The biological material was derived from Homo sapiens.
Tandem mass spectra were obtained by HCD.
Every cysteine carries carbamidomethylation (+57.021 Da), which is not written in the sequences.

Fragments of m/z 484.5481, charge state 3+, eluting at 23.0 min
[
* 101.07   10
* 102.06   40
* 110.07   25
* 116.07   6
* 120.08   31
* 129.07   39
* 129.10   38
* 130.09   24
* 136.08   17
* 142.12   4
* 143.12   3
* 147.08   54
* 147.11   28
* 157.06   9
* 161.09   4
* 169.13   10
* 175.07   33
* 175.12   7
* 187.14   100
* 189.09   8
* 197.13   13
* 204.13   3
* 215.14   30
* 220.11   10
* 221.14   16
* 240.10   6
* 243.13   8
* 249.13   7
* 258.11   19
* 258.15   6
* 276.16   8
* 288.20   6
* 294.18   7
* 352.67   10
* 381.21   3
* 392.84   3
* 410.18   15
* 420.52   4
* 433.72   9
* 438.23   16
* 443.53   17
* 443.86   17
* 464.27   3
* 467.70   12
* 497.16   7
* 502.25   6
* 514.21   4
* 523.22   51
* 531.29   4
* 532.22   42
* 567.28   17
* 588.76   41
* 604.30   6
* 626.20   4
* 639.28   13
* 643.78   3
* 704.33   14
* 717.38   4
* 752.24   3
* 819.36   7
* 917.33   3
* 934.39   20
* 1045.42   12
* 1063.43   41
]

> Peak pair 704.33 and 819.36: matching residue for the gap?
The residue mass of aspartate (D) is 115.03, which matches the gap of 115.03.

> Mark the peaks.
y1+ +K 147.11, y2+ +F 294.18, y3+ +S 381.21, y4+ +G 438.23, y5+ +E 567.28, y6+ +H 704.33, y6++ 352.67, y7+ +D 819.36, y7++ 410.18, y8+ +D 934.39, y8++ 467.70, y9+ +E 1063.43, y9++ 532.22, y10++ +I 588.76, y10+++ 392.84, y11++ +T 639.28, b2+ +SS 175.07, y1-H2O+ 129.10, y1-NH3+ 130.09, y9-H2O+ 1045.42, y9-H2O++ 523.22, b2-H2O+ 157.06, b3-H2O+ 258.11, a2+ 147.08, ST-CO internal 161.09, TI-CO internal 187.14, ST internal 189.09, TI-H2O internal 197.13, TI internal 215.14, IE internal 243.13, EDDH internal 497.16, E immonium 102.06, H immonium 110.07, F immonium 120.08

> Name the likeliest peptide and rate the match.
1. SSTIEDDHEGSFK (prob. 0.99)